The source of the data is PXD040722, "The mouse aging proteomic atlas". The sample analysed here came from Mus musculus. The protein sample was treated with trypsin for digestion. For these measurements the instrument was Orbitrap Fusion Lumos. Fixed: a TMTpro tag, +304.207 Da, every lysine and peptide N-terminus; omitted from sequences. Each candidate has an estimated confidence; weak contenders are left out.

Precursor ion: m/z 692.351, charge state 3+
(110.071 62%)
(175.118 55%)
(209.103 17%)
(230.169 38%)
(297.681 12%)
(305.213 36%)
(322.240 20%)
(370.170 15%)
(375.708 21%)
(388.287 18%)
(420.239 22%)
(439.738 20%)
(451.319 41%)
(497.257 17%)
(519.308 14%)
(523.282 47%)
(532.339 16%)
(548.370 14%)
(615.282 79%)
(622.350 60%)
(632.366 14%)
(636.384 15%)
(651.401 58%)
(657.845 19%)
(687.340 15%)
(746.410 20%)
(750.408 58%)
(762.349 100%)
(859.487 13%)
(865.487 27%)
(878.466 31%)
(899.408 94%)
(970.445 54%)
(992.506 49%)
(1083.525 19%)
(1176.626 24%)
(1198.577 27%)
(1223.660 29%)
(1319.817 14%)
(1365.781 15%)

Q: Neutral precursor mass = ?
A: 2074.031 Da, calculated as (m/z − 1.00728) × 3.

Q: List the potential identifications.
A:
* W[+31.9898]VQQNIAHFGGNPDR (90%)

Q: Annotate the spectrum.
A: immonium H 110.071; y1 175.118; int(AH) 209.103; cleaved tag 305.213; y3-NH3 370.170; b1 523.282; y6 615.282; b2 622.350; b3 750.408; y7 762.349; b4 878.466; y8 899.408; y9 970.445; b5 992.506; y10 1083.525; b7 1176.626